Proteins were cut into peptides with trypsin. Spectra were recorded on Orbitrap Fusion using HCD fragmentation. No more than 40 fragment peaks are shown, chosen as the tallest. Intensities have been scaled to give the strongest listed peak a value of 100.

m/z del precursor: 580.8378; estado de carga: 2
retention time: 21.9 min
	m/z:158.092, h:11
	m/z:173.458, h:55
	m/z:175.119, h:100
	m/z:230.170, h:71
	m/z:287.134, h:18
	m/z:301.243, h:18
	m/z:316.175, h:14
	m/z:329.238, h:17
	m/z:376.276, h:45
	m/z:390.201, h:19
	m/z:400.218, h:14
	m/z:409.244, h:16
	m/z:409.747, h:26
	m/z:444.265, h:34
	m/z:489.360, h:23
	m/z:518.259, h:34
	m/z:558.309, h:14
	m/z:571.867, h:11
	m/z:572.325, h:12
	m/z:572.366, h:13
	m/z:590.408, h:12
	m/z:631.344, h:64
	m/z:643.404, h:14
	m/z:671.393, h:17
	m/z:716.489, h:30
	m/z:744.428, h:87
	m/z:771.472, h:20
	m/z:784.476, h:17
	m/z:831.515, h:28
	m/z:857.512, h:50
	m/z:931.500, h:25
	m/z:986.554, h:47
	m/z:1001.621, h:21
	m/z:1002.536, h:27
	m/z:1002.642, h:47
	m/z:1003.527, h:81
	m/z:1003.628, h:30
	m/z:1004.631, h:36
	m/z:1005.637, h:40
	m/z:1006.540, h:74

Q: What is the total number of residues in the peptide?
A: Residue count: 7.

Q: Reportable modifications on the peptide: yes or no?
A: Yes, modified as follows: a TMT 6/10/11-plex tag on the N-terminus and carbamidomethylation on C1.

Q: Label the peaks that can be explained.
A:
175.119: y1
771.472: y6
390.201: b1
518.259: b2
631.344: b3
744.428: b4
857.512: b5
986.554: b6
158.092: y1-NH3
287.134: y2-NH3
400.218: y3-NH3
572.325: p-NH3^2+
230.170: tag ion

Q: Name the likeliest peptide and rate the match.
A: [TMT6plex]-C[Carbamidomethyl]QLLLER, 0.99

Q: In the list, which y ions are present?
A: y1 and y6.